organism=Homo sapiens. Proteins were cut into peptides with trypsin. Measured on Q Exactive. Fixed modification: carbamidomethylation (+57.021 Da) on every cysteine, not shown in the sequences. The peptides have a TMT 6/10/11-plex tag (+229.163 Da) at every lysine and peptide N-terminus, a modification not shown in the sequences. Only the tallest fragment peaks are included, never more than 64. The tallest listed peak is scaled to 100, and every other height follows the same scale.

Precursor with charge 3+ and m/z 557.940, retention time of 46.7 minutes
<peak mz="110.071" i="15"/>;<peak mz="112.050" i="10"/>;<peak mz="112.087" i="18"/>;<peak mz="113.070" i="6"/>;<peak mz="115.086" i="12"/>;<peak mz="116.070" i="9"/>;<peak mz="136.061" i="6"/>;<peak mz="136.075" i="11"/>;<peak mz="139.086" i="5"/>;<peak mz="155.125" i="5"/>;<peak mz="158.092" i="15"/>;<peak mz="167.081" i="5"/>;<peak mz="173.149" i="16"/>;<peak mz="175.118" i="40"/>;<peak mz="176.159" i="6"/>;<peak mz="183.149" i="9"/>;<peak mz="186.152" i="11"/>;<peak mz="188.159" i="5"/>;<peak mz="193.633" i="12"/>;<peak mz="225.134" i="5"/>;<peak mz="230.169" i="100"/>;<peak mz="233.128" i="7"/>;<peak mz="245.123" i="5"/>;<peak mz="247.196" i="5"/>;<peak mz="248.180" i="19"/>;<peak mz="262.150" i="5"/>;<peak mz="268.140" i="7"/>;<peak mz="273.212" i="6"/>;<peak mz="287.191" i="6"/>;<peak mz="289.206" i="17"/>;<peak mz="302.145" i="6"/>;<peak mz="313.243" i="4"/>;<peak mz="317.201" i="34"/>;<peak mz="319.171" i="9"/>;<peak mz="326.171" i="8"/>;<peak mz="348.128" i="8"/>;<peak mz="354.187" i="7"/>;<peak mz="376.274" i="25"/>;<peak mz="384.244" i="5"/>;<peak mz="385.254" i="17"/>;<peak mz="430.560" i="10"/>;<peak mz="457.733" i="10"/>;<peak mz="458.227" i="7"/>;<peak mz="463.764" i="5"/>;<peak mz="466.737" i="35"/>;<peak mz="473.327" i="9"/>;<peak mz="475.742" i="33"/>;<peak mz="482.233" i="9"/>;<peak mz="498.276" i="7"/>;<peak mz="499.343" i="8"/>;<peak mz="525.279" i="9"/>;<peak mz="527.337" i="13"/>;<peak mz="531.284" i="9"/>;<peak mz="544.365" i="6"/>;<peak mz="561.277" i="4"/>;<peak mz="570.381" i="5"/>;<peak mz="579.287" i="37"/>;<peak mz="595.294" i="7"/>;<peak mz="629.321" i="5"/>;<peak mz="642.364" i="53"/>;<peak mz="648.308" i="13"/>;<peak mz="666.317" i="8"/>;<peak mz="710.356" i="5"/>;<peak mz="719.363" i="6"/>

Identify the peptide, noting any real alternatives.
SPLDQRS[+79.9663]PYGSR
Estimated probability: 0.99

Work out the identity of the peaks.
* 175.12 = y1
* 262.15 = y2
* 319.17 = y3
* 482.23 = y4
* 579.29 = y5
* 317.20 = b1
* 527.34 = b3
* 642.36 = b4
* 463.76 = b6 2+
* 158.09 = y1-NH3
* 245.12 = y2-NH3
* 302.15 = y3-NH3
* 561.28 = y5-H2O
* 648.31 = y6-H3PO4
* 466.74 = y8-H3PO4 2+
* 629.32 = y11-H3PO4 2+
* 498.28 = b7-H3PO4 2+
* 289.21 = a1
* 499.34 = a3
* 525.28 = precursor-H3PO4 3+
* 326.17 = int(PLD)
* 112.09 = imm R-NH3
* 136.08 = imm Y
* 230.17 = tag ion

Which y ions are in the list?
y1, y2, y3, y4 and y5.